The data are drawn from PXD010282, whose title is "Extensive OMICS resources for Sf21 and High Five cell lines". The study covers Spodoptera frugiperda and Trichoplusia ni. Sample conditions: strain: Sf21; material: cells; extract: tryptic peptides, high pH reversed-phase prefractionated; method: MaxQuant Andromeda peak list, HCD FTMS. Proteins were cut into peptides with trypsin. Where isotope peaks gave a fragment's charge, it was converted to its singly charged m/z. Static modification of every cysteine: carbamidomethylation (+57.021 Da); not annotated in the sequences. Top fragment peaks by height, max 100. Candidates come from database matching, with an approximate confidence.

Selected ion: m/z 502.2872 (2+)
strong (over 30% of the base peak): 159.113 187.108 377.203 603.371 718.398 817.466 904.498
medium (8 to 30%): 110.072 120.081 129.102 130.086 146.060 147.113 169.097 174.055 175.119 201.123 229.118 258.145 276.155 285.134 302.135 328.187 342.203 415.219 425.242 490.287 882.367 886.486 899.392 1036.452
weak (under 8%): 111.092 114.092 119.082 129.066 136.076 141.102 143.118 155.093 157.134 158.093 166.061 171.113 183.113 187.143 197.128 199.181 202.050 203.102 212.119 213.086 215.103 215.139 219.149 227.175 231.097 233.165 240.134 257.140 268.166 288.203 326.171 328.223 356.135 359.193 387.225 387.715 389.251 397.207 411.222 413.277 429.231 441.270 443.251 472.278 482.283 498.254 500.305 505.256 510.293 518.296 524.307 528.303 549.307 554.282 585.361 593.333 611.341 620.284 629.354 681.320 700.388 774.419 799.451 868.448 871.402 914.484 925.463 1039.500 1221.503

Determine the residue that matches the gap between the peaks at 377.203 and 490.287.
With a residue mass of 113.084, leucine or isoleucine (L/I) matches the gap of 113.084.

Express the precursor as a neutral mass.
1002.560 Da, from (m/z − 1.00728) × 2.

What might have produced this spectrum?
VSVDLLTEK - 99%

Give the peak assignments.
- 147.113: y1
- 276.155: y2
- 377.203: y3
- 490.287: y4
- 603.371: y5
- 718.398: y6
- 817.466: y7
- 904.498: y8
- 187.108: b2
- 129.102: y1-H2O
- 130.086: y1-NH3
- 258.145: y2-H2O
- 359.193: y3-H2O
- 472.278: y4-H2O
- 585.361: y5-H2O
- 700.388: y6-H2O
- 799.451: y7-H2O
- 886.486: y8-H2O
- 169.097: b2-H2O
- 268.166: b3-H2O
- 159.113: a2
- 187.143: LT-CO internal
- 197.128: LT-H2O internal
- 199.181: LL-CO internal
- 201.123: DL-CO internal
- 203.102: TE-CO internal
- 213.086: TE-H2O internal
- 215.103: VD internal
- 215.139: LT internal
- 227.175: LL internal
- 229.118: DL internal
- 231.097: TE internal
- 302.135: SVD internal
- 328.187: VDL internal
- 328.223: LLT internal
- 342.203: DLL internal
- 415.219: SVDL internal
- 441.270: VDLL internal
- 443.251: DLLT internal

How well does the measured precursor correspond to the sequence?
Error +0.1 ppm vs. calculated m/z 502.2871.

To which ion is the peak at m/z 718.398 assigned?
Assignment for m/z 718.398: y6, i.e. the last 6 residues (DLLTEK), charge 1+.

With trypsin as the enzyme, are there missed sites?
There are none.

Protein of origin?
Elongation factor 1-beta' (LOC118271654, A0A2H1WH12, Spodoptera frugiperda), residues 196 to 204.